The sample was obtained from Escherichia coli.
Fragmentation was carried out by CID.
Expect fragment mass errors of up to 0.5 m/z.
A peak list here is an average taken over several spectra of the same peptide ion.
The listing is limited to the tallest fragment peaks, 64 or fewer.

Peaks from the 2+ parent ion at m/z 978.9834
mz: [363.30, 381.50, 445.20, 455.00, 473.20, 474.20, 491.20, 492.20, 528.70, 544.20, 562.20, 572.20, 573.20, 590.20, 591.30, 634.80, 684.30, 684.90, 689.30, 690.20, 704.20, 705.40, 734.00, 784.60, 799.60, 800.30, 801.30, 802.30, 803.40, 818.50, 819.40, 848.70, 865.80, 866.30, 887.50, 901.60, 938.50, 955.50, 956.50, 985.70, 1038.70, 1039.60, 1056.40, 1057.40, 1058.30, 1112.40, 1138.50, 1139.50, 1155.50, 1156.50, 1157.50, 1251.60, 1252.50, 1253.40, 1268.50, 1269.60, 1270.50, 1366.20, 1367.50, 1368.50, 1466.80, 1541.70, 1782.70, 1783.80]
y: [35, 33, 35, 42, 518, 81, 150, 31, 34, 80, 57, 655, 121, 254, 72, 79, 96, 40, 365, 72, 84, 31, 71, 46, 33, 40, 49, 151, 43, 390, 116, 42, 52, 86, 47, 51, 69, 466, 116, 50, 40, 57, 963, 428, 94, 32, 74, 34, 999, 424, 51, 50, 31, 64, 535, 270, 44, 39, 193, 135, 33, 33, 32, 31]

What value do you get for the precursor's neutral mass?
1955.952 Da; that is (m/z − 1.00728) times 2.

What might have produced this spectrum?
1. Q[Gln->pyro-Glu]DYTVVIVTHNMQQAAR	firm

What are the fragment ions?
445.20: y4
704.20: y6 +MQ
818.50: y7 +N
955.50: y8 +H
1056.40: y9 +T
528.70: y9++
1155.50: y10 +V
1268.50: y11 +I
634.80: y11++
684.30: y12++ +V
1466.80: y13 +V
734.00: y13++
866.30: y15++ +YT
491.20: b4
590.20: b5 +V
689.30: b6 +V
802.30: b7 +I
901.60: b8 +V
1253.40: b11 +THN
1782.70: b16
800.30: y7-H2O
801.30: y7-NH3
1138.50: y10-NH3
1251.60: y11-NH3
473.20: b4-H2O
572.20: b5-H2O
562.20: a5
1367.50: y12 or b12-NH3
492.20: b4 isotope
591.30: b5 isotope
690.20: b6 isotope
803.40: b7 isotope
819.40: y7 isotope
956.50: y8 isotope
1057.40: y9 isotope
1156.50: y10 isotope
1252.50: y11-NH3 isotope
1269.60: y11 isotope
1783.80: b16 isotope

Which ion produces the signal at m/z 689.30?
m/z 689.30 is identified as b6, representing the first 6 residues (QDYTVV), charge 1+.

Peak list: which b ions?
b4, b5, b6, b7, b8, b11 and b16.